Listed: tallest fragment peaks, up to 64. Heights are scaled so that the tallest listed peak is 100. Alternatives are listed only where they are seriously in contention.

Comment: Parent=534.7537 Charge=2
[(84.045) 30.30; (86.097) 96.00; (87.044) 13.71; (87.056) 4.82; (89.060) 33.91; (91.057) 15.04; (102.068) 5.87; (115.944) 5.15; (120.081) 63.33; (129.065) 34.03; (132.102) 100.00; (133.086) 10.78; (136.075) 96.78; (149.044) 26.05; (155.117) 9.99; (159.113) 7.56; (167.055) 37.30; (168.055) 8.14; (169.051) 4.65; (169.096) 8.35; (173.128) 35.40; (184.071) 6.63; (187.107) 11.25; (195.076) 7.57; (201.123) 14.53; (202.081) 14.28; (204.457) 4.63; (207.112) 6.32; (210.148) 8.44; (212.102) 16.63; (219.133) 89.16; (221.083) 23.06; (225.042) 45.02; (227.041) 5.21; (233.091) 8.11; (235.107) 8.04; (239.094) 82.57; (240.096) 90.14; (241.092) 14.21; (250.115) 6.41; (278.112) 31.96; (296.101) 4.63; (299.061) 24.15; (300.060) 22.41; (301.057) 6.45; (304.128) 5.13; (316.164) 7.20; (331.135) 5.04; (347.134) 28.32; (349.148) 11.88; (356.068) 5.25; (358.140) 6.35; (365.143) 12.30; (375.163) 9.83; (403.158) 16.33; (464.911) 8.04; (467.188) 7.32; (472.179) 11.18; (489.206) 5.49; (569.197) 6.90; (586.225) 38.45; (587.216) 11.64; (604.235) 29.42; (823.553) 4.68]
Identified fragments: 132.10 = y(1) +L; 219.13 = y(2) +S; 240.10 = b(2) +[-17.0265]-QQ; 403.16 = b(3) +Y; 604.24 = b(5) +NS; 201.12 = y(2)-H2O; 586.23 = b(5)-H2O; 587.22 = b(5)-NH3; 84.05 = a(1); 212.10 = a(2); 375.16 = a(3); 159.11 = int VS-CO; 169.10 = int VS-H2O; 184.07 = int NS-H2O; 187.11 = int VS; 202.08 = int NS; 207.11 = int SF-CO; 235.11 = int SF; 250.12 = int YN-CO; 278.11 = int YN; 347.13 = int YNS-H2O; 349.15 = int NSF; 365.14 = int YNS; 86.10 = imm L/I; 87.06 = imm N; 120.08 = imm F; 136.08 = imm Y
Candidate: [-17.0265]-QQYNSFVSL [0.99]
Chemical formula: C49H69N11O16 | Matched intensity: 60% | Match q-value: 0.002 | Protein match: cAMP-dependent protein kinase type I-alpha regulatory subunit (PRKAR1A, P10644) | Protein positions: 371-379 | Species: Homo sapiens | Measured neutral mass: 1067.493 Da | Stretches of unproven order: Q1-Q2, N4-S5, F6-V7

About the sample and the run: Biological source: Homo sapiens. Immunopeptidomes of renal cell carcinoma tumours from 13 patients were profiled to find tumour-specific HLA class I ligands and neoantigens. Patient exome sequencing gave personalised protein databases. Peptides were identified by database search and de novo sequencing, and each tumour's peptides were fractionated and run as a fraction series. Recorded for this sample: material: kidney tumour tissue; clinical group: renal cell carcinoma; extract: HLA class I immunopeptides (W6/32 immunoprecipitation); fraction: 5. Data were acquired on peptides that had not been treated with a protease. Acquired on Q Exactive HF.